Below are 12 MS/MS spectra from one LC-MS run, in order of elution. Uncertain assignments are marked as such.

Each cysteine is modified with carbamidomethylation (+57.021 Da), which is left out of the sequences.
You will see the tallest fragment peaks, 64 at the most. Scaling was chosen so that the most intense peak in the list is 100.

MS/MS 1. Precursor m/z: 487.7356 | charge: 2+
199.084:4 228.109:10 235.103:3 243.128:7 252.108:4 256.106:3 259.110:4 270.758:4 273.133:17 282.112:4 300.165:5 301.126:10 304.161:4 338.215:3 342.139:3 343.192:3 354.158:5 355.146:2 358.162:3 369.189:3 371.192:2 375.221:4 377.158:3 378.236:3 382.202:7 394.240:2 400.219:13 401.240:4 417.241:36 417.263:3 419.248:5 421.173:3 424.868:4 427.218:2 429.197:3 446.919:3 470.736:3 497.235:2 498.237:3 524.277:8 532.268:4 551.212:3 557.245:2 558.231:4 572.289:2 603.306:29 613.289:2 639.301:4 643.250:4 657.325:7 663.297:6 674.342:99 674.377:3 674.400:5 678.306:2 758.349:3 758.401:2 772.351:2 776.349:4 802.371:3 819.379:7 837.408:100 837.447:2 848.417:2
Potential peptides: {"HYAADLER": 0.95}
Calculated monoisotopic mass: 973.4617 Da
Bonds covered: 6 of 7
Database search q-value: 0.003
What each peak is:
- 304.161: y2+
- 417.241: y3+
- 532.268: y4+
- 603.306: y5+
- 674.342: y6+
- 837.408: y7+
- 301.126: b2+
- 558.231: b5+
- 400.219: y3-NH3+
- 657.325: y6-NH3+
- 819.379: y7-H2O+
- 354.158: b3-H2O+
- 273.133: a2+
- 371.192: internal AADL
- 429.197: internal ADLE

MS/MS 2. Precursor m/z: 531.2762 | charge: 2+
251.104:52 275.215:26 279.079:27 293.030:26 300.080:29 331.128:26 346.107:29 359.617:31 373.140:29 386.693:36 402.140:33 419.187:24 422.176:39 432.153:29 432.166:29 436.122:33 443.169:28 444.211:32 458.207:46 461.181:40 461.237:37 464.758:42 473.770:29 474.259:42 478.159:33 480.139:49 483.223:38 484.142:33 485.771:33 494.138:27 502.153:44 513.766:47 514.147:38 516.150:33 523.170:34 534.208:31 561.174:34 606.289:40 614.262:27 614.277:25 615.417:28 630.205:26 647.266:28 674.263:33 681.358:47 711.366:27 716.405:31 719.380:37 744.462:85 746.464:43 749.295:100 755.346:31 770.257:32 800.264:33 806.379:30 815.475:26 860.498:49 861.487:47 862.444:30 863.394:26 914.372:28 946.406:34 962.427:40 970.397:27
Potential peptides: {"DSDENIIKK": 0.80}
What each peak is:
- 615.417: y5+
- 744.462: y6+
- 473.770: y8++
- 561.174: b5+
- 674.263: b6+
- 464.758: y8-H2O++
- 300.080: b3-H2O+

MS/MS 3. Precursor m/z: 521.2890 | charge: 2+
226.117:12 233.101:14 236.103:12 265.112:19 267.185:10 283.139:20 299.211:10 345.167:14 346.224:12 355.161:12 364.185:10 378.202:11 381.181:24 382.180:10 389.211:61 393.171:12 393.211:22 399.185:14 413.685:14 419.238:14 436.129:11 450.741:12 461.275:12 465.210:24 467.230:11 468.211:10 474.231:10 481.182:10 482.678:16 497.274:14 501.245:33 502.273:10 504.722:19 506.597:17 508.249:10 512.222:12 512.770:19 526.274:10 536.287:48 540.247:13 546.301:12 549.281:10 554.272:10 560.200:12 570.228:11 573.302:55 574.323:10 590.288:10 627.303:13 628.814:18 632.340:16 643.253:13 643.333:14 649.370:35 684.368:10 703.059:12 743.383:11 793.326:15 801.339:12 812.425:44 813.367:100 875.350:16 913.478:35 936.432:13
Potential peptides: {"KTYIFAGNK": 0.40, "KTYLFAGNK": 0.40}
What each peak is under the best match:
- 389.211: y4+
- 536.287: y5+
- 649.370: y6+
- 812.425: y7+
- 913.478: y8+
- 393.211: b3+
- 632.340: y6-NH3+
- 512.770: precursor-NH3++
- 378.202: internal TYI

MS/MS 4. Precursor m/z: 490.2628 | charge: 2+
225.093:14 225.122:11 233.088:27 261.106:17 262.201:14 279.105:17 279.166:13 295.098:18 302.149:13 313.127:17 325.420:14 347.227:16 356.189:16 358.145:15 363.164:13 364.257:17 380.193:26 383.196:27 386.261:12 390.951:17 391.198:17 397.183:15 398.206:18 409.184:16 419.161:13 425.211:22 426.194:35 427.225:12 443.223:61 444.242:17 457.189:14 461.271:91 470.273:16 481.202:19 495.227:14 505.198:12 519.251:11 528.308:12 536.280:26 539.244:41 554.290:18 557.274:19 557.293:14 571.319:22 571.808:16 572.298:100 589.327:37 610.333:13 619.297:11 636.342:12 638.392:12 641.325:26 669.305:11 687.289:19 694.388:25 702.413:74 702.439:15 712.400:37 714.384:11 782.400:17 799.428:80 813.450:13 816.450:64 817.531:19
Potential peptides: {"YNLQNSLK": 0.90}
Calculated monoisotopic mass: 978.5134 Da
Bonds covered: 5 of 7
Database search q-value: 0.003
What each peak is:
- 347.227: y3+
- 461.271: y4+
- 589.327: y5+
- 702.413: y6+
- 816.450: y7+
- 391.198: b3+
- 519.251: b4+
- 444.242: y4-NH3+
- 571.319: y5-H2O+
- 572.298: y5-NH3+
- 799.428: y7-NH3+
- 356.189: internal NLQ
- 443.223: internal LQNS

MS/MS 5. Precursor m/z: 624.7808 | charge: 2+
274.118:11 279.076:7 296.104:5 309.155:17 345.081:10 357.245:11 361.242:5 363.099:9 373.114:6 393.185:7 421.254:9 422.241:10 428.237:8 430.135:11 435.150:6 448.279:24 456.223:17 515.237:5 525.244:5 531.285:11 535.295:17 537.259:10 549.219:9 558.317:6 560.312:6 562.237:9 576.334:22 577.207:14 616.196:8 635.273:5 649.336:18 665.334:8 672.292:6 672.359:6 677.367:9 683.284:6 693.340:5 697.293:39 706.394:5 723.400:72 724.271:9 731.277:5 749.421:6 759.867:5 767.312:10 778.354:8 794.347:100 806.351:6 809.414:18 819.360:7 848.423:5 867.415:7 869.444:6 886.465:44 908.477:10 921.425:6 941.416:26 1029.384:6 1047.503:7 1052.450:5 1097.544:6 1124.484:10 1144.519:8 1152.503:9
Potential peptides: {"DSCYFQSLTK": 0.95}
Calculated monoisotopic mass: 1247.5492 Da
Bonds covered: 5 of 9
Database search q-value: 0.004
What each peak is:
- 361.242: y3+
- 448.279: y4+
- 576.334: y5+
- 723.400: y6+
- 886.465: y7+
- 363.099: b3+
- 558.317: y5-H2O+
- 869.444: y7-NH3+
- 515.237: y8-NH3++
- 345.081: b3-H2O+
Probably mixed in: HLVANNVAM[+15.9949]VHEDAPLK/3 at m/z 625.32, with b4+ 421.254, b5+ 535.295, b6+ 649.336, y6+ 672.359, y7+ 809.414, y8+ 908.477

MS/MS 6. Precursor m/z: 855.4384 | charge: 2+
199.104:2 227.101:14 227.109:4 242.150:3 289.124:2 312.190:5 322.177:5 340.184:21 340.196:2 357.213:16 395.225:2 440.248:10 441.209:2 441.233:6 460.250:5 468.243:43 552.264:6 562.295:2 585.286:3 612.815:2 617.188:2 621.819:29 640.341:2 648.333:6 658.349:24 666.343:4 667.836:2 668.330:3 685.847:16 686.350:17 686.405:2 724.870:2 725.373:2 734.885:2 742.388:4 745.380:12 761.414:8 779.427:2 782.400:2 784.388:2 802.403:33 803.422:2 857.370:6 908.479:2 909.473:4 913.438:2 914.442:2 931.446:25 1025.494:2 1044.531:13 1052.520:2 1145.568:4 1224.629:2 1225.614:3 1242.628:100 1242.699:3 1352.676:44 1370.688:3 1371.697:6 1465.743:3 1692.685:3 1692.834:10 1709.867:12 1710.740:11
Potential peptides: no peptide assigned

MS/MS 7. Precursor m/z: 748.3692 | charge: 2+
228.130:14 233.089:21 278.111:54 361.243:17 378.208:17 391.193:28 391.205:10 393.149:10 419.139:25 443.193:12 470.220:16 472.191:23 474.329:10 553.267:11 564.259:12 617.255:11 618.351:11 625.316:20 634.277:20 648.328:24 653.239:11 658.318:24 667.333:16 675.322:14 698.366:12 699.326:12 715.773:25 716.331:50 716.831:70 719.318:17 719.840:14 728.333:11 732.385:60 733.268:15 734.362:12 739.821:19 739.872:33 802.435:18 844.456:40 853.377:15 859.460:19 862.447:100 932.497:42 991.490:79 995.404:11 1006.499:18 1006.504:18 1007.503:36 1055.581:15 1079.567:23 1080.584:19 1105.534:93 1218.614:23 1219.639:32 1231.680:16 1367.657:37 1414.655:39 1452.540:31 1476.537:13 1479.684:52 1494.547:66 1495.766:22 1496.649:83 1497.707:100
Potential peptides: {"YNLNEDGSELTIK": 0.90}
Calculated monoisotopic mass: 1494.7202 Da
Bonds covered: 6 of 12
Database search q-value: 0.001
What each peak is:
- 361.243: y3+
- 474.329: y4+
- 862.447: y8+
- 991.490: y9+
- 1105.534: y10+
- 553.267: y10++
- 1218.614: y11+
- 278.111: b2+
- 391.193: b3+
- 634.277: b5+
- 658.318: y12-NH3++
- 617.255: b5-NH3+

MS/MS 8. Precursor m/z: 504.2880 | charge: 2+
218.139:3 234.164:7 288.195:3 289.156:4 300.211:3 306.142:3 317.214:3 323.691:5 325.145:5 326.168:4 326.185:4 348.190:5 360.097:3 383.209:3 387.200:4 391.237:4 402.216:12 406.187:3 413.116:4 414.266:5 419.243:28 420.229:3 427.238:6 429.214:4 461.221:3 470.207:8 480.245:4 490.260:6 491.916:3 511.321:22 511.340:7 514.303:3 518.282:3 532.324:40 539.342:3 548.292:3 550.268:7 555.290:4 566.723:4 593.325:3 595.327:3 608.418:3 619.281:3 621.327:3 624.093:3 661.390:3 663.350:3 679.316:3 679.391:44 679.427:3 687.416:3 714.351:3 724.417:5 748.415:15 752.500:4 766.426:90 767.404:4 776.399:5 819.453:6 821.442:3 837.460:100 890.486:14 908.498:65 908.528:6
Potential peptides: {"VAASFIMLR": 0.98}
Calculated monoisotopic mass: 1006.5634 Da
Bonds covered: 6 of 8
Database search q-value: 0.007
What each peak is:
- 419.243: y3+
- 532.324: y4+
- 679.391: y5+
- 766.426: y6+
- 837.460: y7+
- 908.498: y8+
- 402.216: y3-NH3+
- 748.415: y6-H2O+
- 819.453: y7-H2O+
- 890.486: y8-H2O+
- 306.142: internal ASF
- 348.190: internal SFI

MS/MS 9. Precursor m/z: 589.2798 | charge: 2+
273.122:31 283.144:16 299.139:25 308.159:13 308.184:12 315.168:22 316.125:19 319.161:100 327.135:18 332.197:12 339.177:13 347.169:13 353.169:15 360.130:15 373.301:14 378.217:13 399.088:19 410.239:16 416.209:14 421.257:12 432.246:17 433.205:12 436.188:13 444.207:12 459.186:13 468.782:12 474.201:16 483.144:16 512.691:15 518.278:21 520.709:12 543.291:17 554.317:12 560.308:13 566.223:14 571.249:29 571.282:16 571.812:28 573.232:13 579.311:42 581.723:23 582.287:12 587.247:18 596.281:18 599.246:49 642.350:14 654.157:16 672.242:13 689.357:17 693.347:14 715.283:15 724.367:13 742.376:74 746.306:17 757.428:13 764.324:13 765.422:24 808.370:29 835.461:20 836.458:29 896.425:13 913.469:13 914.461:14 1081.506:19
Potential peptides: not identified

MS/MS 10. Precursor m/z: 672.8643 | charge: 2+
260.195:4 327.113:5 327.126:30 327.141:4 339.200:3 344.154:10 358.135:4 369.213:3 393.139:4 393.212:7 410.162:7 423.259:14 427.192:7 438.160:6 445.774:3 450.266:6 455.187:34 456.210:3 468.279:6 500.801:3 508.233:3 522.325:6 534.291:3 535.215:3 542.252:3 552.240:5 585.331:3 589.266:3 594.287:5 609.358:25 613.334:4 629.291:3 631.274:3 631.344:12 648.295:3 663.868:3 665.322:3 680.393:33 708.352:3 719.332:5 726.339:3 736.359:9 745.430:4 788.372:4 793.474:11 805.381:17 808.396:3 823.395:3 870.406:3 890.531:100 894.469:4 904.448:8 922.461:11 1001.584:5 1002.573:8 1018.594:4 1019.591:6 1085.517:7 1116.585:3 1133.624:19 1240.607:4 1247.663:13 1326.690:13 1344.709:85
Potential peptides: unknown

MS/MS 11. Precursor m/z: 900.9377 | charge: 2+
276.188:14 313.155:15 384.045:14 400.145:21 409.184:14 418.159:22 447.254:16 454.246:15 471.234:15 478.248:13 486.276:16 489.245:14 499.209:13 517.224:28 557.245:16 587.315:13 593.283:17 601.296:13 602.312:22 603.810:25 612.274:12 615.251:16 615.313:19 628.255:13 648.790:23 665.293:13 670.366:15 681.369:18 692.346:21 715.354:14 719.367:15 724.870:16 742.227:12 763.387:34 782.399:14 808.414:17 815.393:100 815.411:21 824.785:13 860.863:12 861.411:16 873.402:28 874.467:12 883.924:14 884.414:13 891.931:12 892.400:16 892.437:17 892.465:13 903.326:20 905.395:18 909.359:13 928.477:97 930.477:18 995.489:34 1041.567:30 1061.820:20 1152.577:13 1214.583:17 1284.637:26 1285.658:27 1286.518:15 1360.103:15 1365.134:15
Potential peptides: {"NEAVCWLIDLHSDTK": 0.30}
What each peak is:
- 815.393: y7+
- 928.477: y8+
- 1041.567: y9+
- 873.402: b7+
- 1214.583: b10+
- 891.931: precursor-H2O++
- 892.437: precursor-NH3++
- 517.224: internal AVCW

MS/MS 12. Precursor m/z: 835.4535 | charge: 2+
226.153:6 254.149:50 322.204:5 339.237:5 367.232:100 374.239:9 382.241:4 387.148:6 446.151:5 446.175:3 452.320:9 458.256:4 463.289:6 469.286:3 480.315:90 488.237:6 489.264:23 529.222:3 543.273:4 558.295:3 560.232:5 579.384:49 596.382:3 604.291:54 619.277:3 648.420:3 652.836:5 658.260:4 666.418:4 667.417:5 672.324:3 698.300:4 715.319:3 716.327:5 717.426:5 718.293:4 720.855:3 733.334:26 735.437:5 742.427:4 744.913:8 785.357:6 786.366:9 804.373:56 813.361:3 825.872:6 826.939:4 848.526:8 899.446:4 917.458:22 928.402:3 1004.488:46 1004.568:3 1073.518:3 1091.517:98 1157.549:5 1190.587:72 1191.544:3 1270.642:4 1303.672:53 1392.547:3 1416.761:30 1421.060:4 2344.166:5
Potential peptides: {"APVVIVSSCVLIPCR": 0.30}
What each peak is:
- 917.458: y7+
- 1004.488: y8+
- 1091.517: y9+
- 1190.587: y10+
- 1303.672: y11+
- 367.232: b4+
- 480.315: b5+
- 579.384: b6+
- 666.418: b7+
- 1073.518: y9-H2O+
- 735.437: b8-H2O+
- 339.237: a4+
- 452.320: a5+
- 826.939: precursor-NH3++

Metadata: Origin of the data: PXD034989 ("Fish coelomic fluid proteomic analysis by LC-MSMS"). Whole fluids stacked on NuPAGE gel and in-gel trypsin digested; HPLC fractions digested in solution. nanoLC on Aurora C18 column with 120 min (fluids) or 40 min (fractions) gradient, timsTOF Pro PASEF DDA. Digestion: trypsin. Data were collected on timsTOF Pro.